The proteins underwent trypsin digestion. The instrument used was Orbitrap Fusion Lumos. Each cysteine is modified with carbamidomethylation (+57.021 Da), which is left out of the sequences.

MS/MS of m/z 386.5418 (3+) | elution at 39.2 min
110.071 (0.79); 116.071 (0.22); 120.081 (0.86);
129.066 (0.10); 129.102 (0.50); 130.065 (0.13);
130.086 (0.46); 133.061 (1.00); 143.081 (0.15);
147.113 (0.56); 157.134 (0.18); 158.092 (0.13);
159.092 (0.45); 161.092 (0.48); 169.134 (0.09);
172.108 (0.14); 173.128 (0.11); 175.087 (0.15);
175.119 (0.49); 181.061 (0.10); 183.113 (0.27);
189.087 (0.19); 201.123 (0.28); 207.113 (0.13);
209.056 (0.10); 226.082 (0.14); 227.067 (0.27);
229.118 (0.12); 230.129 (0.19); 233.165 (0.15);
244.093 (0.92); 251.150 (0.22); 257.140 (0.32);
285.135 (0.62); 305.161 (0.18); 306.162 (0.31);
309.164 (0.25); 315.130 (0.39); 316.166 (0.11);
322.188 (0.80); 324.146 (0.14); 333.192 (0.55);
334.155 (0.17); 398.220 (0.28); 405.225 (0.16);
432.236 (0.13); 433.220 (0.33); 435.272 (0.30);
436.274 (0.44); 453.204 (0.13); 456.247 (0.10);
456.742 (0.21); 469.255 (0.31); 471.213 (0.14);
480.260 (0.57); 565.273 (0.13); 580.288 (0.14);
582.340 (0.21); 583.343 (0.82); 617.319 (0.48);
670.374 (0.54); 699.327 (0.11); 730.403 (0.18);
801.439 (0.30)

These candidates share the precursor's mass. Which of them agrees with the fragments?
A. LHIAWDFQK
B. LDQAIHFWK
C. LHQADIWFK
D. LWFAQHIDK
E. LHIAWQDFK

(B)
The b and y ions that match come to 3 for A, 8 for B, 4 for C, 1 for D and 3 for E.

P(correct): 99%
Peak labels: 110.071 immonium H, 120.081 immonium F, 129.102 y1-H2O, 130.086 y1-NH3, 147.113 y1, 159.092 immonium W, 201.123 a2, 229.118 b2, 309.164 y4++, 315.130 int. DQA, 316.166 y2-NH3, 322.188 int. AIH, 333.192 y2, 398.220 int. IHF, 456.742 y7-NH3++, 469.255 int. AIHF, 471.213 int. HFW, 480.260 y3, 617.319 y4, 730.403 y5, 801.439 y6